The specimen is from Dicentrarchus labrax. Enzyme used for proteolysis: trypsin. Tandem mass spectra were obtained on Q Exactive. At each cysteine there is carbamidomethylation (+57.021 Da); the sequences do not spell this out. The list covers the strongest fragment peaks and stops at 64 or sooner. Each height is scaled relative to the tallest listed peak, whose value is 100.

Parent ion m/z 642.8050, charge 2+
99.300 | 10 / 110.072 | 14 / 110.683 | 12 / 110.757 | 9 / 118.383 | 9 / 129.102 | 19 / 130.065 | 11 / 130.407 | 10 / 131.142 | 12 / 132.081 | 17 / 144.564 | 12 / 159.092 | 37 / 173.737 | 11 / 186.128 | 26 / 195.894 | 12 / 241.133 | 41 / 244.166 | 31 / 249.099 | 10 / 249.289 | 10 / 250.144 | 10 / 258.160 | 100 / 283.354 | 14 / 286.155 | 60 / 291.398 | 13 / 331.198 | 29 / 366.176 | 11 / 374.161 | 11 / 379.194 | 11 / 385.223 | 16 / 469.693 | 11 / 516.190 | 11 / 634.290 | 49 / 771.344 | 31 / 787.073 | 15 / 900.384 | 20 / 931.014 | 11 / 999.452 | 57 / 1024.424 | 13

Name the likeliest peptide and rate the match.
1) WVVEHMGDSPK (0.99)

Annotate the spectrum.
110.072 -> imm(H); 129.102 -> y1-H2O; 159.092 -> imm(W); 244.166 -> y2; 258.160 -> a2; 286.155 -> b2; 331.198 -> y3; 366.176 -> int VEH; 385.223 -> b3; 634.290 -> y6; 771.344 -> y7; 900.384 -> y8; 999.452 -> y9

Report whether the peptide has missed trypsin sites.
None.